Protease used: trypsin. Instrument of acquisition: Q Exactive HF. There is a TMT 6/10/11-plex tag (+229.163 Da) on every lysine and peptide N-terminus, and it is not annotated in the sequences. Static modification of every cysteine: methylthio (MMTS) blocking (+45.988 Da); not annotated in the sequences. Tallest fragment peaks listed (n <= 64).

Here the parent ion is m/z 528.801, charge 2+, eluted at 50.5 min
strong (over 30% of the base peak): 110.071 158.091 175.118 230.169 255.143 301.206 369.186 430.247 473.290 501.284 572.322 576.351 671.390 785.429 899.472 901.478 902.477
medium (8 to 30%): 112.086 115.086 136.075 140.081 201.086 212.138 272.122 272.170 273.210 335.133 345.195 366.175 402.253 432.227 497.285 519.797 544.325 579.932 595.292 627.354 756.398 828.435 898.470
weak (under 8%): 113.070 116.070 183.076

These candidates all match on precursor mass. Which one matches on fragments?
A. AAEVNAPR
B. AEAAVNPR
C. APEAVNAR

Candidate B: AEAAVNPR.

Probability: 99%
Matched peaks:
112.086,imm R-NH3
158.091,y1-NH3
175.118,y1
183.076,internal EA-H2O
201.086,internal EA
230.169,tag ion
255.143,y2-NH3
272.122,internal EAA
272.170,y2
273.210,a1
301.206,b1
369.186,y3-NH3
402.253,a2
430.247,b2
473.290,a3
501.284,b3
519.797,parent-H2O++
544.325,a4
572.322,b4
627.354,y6
671.390,b5
756.398,y7
785.429,b6